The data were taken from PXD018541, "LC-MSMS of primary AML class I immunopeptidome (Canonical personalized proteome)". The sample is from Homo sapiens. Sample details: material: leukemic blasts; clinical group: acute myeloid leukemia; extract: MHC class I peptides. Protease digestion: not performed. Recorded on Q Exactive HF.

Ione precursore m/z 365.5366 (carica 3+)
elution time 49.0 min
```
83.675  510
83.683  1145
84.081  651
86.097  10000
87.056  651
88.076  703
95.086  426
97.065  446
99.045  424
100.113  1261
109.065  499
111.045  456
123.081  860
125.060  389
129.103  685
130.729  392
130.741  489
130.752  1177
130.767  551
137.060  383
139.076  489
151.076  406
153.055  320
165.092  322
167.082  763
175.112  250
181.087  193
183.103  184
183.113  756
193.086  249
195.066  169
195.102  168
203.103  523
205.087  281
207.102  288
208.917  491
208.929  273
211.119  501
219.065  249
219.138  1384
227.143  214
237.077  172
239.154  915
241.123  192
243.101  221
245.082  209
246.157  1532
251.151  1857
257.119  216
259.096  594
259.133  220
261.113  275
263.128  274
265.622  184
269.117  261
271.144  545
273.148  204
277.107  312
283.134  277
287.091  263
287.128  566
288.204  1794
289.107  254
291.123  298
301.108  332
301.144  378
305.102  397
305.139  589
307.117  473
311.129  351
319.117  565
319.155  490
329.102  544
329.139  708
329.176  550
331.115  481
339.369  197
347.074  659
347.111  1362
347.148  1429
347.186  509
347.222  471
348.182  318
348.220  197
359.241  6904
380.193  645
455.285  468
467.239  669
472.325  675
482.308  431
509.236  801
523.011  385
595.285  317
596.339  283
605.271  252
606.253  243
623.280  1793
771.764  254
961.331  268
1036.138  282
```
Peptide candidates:
- IHEENIARL (prob. 0.99)
Mods: none
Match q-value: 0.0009
Protein match: RNA polymerase II-associated protein 1 (RPAP1, Q9BWH6)
Protein positions: 227-235
Neutral mass: 1093.588 Da
Order not shown by the fragments: I1-H2, R8-L9
Ion assignments:
y2 288.20
y3 359.24
y4 472.33
b2 251.15
b3 380.19
b4 509.24
b5 623.28
b5-H2O 605.27
b5-NH3 606.25
a5 595.29
imm(L/I) 86.10
imm(N) 87.06